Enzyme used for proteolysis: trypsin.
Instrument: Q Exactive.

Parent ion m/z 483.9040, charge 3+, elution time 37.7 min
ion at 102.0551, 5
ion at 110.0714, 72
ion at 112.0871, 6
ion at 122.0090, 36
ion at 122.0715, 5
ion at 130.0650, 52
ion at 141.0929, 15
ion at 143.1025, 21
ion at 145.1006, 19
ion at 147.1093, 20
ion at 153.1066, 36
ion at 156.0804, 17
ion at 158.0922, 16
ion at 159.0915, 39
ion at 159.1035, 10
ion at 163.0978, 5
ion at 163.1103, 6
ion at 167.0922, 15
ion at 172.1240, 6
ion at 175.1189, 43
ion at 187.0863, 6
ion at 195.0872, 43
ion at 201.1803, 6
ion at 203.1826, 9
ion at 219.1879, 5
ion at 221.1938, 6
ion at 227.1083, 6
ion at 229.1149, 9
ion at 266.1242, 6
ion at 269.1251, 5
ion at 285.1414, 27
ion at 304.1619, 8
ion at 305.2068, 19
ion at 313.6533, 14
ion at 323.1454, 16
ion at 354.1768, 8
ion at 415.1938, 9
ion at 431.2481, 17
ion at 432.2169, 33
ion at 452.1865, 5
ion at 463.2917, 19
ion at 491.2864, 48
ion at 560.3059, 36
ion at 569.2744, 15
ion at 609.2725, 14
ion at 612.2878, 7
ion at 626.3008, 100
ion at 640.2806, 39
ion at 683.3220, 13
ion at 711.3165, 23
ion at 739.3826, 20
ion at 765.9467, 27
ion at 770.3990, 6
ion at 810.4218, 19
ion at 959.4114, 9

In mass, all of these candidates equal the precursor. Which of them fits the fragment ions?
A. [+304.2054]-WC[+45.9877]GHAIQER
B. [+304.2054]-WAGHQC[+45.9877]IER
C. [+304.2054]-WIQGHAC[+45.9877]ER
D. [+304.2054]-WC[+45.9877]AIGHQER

D, [+304.2054]-WC[+45.9877]AIGHQER. Matched b and y ions stand at 7 for A, 4 for B, 4 for C and 13 for D.

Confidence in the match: high, 99%
Marked peaks:
626.30  y5
110.07  immonium H
491.29  b1
195.09  int(GH)
175.12  y1
640.28  b2
159.09  immonium W
432.22  y3
285.14  y4²⁺
711.32  b3
739.38  y6
463.29  a1
810.42  y7
158.09  y1-NH3
323.15  int(GHQ)
167.09  int(GH-CO)
569.27  y4
609.27  y5-NH3
313.65  y5²⁺
683.32  a3
415.19  y3-NH3
959.41  y8
304.16  y2
612.29  a2
266.12  int(HQ)
112.09  immonium R-NH3
452.19  int(GHQE)
102.06  immonium E